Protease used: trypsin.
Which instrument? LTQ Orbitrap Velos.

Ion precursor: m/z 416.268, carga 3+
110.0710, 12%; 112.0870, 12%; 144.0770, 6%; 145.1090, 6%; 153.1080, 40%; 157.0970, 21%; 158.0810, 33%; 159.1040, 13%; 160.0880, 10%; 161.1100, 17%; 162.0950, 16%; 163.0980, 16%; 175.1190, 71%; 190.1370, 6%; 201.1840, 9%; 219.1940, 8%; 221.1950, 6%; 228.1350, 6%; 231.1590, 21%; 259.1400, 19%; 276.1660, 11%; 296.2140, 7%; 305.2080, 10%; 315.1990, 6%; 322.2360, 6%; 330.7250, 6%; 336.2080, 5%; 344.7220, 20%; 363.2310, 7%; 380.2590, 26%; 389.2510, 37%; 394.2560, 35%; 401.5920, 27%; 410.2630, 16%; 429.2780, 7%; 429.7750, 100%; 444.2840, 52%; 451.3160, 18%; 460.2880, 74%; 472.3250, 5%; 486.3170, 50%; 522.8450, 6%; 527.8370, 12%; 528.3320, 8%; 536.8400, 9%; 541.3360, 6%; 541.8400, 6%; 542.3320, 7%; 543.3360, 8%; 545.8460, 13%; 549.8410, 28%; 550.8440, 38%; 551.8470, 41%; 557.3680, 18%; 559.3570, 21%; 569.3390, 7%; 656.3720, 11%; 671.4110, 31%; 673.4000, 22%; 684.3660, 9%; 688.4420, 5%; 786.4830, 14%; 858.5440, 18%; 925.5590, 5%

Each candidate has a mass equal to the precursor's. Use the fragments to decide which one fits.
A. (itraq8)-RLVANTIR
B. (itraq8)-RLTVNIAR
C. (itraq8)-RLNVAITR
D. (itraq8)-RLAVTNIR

It's C: (itraq8)-RLNVAITR. The b and y ion matches total 8 for A, 5 for B, 15 for C and 5 for D.

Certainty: 0.99
Peak annotations: 112.0870 = imm. R-NH3, 175.1190 = y_1, 228.1350 = LN internal, 231.1590 = b_1^2, 259.1400 = y_2-NH3, 276.1660 = y_2, 336.2080 = b_3-NH3^2, 344.7220 = b_3^2, 389.2510 = y_3, 394.2560 = b_4^2, 410.2630 = prec-H2O^3, 429.7750 = b_5^2, 460.2880 = y_4, 486.3170 = b_6^2, 527.8370 = b_7-H2O^2, 528.3320 = b_7-NH3^2, 536.8400 = b_7^2, 541.3360 = y_5-H2O, 542.3320 = y_5-NH3, 557.3680 = b_2-NH3, 559.3570 = y_5, 656.3720 = y_6-NH3, 671.4110 = b_3-NH3, 673.4000 = y_6, 688.4420 = b_3, 786.4830 = y_7, 858.5440 = b_5